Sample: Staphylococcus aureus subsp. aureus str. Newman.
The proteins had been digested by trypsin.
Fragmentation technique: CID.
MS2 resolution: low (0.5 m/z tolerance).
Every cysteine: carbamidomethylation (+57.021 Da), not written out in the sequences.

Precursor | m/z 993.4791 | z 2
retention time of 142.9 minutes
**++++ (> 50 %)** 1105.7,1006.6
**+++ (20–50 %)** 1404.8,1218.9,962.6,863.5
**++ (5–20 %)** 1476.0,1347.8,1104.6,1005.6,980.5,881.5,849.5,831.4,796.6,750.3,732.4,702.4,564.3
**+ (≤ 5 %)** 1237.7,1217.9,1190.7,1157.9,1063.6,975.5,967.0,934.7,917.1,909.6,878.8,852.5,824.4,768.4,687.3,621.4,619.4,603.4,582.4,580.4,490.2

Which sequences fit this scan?
EMSYAGEIVPLSEMFFK[Label:13C(6)15N(2)] - 0.99

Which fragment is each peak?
{"b5-H2O": 564.3, "y4": 580.4, "b5": 582.4, "b6-H2O": 621.4, "b7-H2O": 750.3, "b7": 768.4, "y6": 796.6, "b8-H2O": 863.5, "b8": 881.5, "y7": 909.6, "b9-H2O": 962.6, "b9": 980.5, "y8": 1006.6, "y9": 1105.7, "b11": 1190.7, "y10": 1218.9, "y11": 1347.8, "y12": 1404.8, "y13": 1476.0}

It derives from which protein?
Glutamate--tRNA ligase (gltX, A6QEI0), residues 373 to 389.

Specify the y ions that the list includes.
y4, y6, y7, y8, y9, y10, y11, y12 and y13.

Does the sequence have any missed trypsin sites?
No site was missed.

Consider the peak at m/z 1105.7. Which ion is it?
What appears at m/z 1105.7 is y9, namely the last 9 residues (VPLSEMFFK), charge 1+.